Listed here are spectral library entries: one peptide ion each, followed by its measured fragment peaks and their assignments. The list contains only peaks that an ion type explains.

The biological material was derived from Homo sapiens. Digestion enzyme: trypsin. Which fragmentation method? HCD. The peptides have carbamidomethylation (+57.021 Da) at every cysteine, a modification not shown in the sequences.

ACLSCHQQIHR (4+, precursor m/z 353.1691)
110.072 75 imm. H
112.087 5 imm. R-NH3
133.043 45 imm. C(cam)
158.093 6 y1-NH3
173.129 10 int LS-CO
175.119 79 y1
201.124 5 int LS
204.081 19 a2
220.076 5 int SC-CO
232.075 25 b2
246.127 100 int CL-CO
248.070 11 int SC
266.125 13 int HQ
274.122 8 int CL
294.168 6 y2-H2O
295.151 7 y2-NH3
298.097 18 int CH
312.178 75 y2
367.119 6 int SCH-H2O
385.129 16 int SCH
409.723 9 y6²⁺
425.263 36 y3
426.158 5 int CHQ
513.188 14 int SCHQ
533.256 11 y8²⁺
536.297 9 y4-NH3
553.322 45 y4
664.355 19 y5-NH3
681.380 71 y5
818.439 34 y6
Probability: 99%

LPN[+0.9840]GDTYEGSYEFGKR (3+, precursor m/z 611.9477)
102.055 34 imm. E
120.081 14 imm. F
136.075 100 imm. Y
175.119 26 y1
183.149 18 a2
211.144 9 b2
213.087 11 int PN[+0.9840]
254.154 8 y4²⁺
265.118 10 int TY
293.112 7 int YE
309.671 8 y5-H2O²⁺
360.235 23 y3
385.134 17 int PN[+0.9840]GD
389.128 7 int N[+0.9840]GDT
400.205 7 y6²⁺
472.233 12 y8²⁺
486.184 9 int PN[+0.9840]GDT
507.304 43 y4
527.752 6 y9-H2O²⁺
574.252 61 y15³⁺
599.266 9 b6
636.346 54 y5
649.244 10 int PN[+0.9840]GDTY
668.807 7 y11²⁺
754.828 7 y13²⁺
762.325 7 b7
799.407 21 y6
803.349 8 y14-H2O²⁺
812.347 32 y14²⁺
860.874 22 y15²⁺
886.453 10 y7
943.462 41 y8
1017.404 6 b10-H2O
1054.488 6 y9-H2O
1072.499 26 y9
1235.558 6 y10
Probability: 99%

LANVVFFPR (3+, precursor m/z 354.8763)
112.087 2 imm. R-NH3
120.082 65 imm. F
157.134 5 a2
158.093 4 y1-NH3
175.120 22 y1
185.129 14 b2
186.088 7 int AN
186.124 12 int NV-CO
214.119 4 int NV
255.146 30 y2-NH3
267.150 10 int FF-CO
272.173 46 y2
285.158 8 int ANV
295.145 3 int FF
299.173 58 b3
313.186 1 int NVV
370.246 26 a4
384.224 2 int ANVV
398.242 23 b4
402.216 4 y3-NH3
419.242 29 y3
469.314 2 a5
497.310 3 b5
549.288 1 y4-NH3
566.311 100 y4
665.379 4 y5
Probability: 99%